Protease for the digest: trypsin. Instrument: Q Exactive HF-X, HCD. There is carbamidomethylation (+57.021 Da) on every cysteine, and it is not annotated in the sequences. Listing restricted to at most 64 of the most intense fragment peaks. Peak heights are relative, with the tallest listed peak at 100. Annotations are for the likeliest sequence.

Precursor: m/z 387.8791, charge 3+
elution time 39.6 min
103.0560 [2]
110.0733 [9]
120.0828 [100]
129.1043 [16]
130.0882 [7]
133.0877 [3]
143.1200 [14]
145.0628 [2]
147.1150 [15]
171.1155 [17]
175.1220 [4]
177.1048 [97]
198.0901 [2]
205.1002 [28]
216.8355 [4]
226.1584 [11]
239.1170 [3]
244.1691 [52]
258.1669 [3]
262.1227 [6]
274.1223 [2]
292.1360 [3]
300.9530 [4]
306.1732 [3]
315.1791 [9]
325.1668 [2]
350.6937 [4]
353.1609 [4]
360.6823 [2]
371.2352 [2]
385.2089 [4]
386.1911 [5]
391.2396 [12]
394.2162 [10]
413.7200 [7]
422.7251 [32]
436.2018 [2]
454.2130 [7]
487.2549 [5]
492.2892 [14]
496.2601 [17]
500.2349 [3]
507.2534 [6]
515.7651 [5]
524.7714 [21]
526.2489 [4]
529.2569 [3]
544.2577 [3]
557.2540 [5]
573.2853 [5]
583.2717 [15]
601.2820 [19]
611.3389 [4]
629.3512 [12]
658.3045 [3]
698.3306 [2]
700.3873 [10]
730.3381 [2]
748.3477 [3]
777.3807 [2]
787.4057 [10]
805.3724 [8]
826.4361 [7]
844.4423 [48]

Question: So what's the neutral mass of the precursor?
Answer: Multiplying (m/z − 1.00728) by 3 gives a neutral mass of 1160.615 Da.

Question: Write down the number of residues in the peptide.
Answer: Residues: 11.

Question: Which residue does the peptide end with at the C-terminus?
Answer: K, that is, lysine.

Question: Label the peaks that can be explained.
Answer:
* 147.1150 = y1 +K
* 244.1691 = y2 +P
* 391.2396 = y3 +F
* 492.2892 = y4 +T
* 629.3512 = y5 +H
* 315.1791 = y5²⁺
* 700.3873 = y6 +A
* 350.6937 = y6²⁺
* 394.2162 = y7²⁺ +S
* 844.4423 = y8 +G
* 422.7251 = y8²⁺
* 496.2601 = y9²⁺ +F
* 524.7714 = y10²⁺ +G
* 171.1155 = b2 +LG
* 129.1043 = y1-H2O
* 130.0882 = y1-NH3
* 226.1584 = y2-H2O
* 611.3389 = y5-H2O
* 306.1732 = y5-H2O²⁺
* 385.2089 = y7-H2O²⁺
* 826.4361 = y8-H2O
* 413.7200 = y8-H2O²⁺
* 487.2549 = y9-H2O²⁺
* 515.7651 = y10-H2O²⁺
* 143.1200 = a2
* 145.0628 = internal-GS
* 177.1048 = internal-GF-CO
* 205.1002 = internal-GF
* 239.1170 = internal-HT
* 262.1227 = internal-GFG
* 274.1223 = internal-FGS-H2O
* 292.1360 = internal-FGS
* 353.1609 = internal-GSAH
* 110.0733 = imm. H
* 120.0828 = imm. F

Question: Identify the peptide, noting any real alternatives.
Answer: LGFGSAHTFPK - 99%

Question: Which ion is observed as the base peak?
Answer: m/z 120.0828: imm. F, the immonium ion of phenylalanine.

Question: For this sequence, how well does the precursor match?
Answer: Compared with the calculated m/z (387.8732), the error amounts to +15.1 ppm.